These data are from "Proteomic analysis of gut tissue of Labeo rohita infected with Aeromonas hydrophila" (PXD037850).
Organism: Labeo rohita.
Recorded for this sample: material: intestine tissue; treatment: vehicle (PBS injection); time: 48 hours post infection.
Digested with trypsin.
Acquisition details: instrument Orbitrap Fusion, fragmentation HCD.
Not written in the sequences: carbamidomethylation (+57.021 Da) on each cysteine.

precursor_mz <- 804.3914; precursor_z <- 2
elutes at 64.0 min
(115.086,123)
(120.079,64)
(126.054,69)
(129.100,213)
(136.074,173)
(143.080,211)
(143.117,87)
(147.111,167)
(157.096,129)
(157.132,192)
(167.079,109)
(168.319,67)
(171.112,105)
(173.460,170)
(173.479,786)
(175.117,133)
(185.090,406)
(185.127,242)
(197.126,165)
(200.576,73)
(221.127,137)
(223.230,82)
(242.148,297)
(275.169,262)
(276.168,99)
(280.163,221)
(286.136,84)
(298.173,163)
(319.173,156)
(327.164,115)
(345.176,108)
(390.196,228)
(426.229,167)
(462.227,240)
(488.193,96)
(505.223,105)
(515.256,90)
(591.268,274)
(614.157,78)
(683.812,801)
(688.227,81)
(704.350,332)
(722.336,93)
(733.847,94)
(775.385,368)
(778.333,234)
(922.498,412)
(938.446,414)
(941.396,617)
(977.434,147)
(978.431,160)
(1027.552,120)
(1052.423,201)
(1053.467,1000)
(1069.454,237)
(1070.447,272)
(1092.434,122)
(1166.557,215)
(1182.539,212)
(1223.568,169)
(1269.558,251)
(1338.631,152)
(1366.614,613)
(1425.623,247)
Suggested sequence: AAVPSIQYCLDN[+0.9840]GAK (confidence 99%)
Mods: deamidation on N12
Share of listed intensity explained: 39%
Backbone bonds with an ion: 11 of 14
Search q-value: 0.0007
Observed mass: 1606.768 Da
Peaks accounted for: 115.09 a2+, 129.10 y1-H2O+, 136.07 imm(Y), 143.08 b2+, 147.11 y1+, 242.15 b3+, 275.17 y3+, 280.16 PSI-H2O internal, 298.17 PSI internal, 390.20 y4+, 426.23 b5+, 488.19 y5-NH3+, 505.22 y5+, 683.81 y12++, 778.33 y7+, 941.40 y8+, 1052.42 y9-NH3+, 1069.45 y9+, 1182.54 y10+, 1269.56 y11+, 1366.61 y12+